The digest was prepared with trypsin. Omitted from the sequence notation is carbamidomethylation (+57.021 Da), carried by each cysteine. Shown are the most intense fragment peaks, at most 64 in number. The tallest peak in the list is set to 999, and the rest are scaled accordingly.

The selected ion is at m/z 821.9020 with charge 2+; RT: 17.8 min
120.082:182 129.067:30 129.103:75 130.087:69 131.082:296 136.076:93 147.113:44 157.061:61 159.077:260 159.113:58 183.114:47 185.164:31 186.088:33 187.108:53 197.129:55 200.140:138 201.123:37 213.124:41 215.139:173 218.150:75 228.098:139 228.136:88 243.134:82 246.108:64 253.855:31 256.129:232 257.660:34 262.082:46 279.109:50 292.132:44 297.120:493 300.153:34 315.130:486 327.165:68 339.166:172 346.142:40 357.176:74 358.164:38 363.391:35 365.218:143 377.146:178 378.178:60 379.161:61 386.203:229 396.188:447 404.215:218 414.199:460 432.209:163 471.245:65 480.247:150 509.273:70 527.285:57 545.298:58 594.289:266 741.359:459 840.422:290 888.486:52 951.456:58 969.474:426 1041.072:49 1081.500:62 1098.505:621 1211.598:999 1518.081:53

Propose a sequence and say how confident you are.
SASSVIEEVFNDFAK
Confidence: 99%

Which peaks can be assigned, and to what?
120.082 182 imm F
129.067 30 ?
129.103 75 y_1-H2O
130.087 69 y_1-NH3
131.082 296 a_2
136.076 93 ?
147.113 44 y_1
157.061 61 ?
159.077 260 b_2
159.113 58 int(SV-CO)
183.114 47 ?
185.164 31 ?
186.088 33 ?
187.108 53 int(SV)
197.129 55 ?
200.140 138 y_2-H2O
201.123 37 y_2-NH3
213.124 41 ?
215.139 173 int(IE-CO)
218.150 75 y_2
228.098 139 b_3-H2O
228.136 88 ?
243.134 82 int(IE)
246.108 64 b_3
253.855 31 ?
256.129 232 ?
257.660 34 ?
262.082 46 ?
279.109 50 ?
292.132 44 ?
297.120 493 ?
300.153 34 ?
315.130 486 b_4-H2O
327.165 68 ?
339.166 172 ?
346.142 40 ?
357.176 74 ?
358.164 38 int(EEV)
363.391 35 ?
365.218 143 y_3
377.146 178 int(FND)
378.178 60 ?
379.161 61 ?
386.203 229 ?
396.188 447 ?
404.215 218 a_5
414.199 460 b_5-H2O
432.209 163 b_5
471.245 65 int(VIEE)
480.247 150 y_4
509.273 70 ?
527.285 57 b_6-H2O
545.298 58 b_6
594.289 266 y_5
741.359 459 y_6
840.422 290 y_7
888.486 52 ?
951.456 58 y_8-H2O
969.474 426 y_8
1041.072 49 ?
1081.500 62 y_9-NH3
1098.505 621 y_9
1211.598 999 y_10
1518.081 53 ?

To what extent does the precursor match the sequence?
The theoretical value, m/z 821.9016, yields a relative error of +0.5 ppm.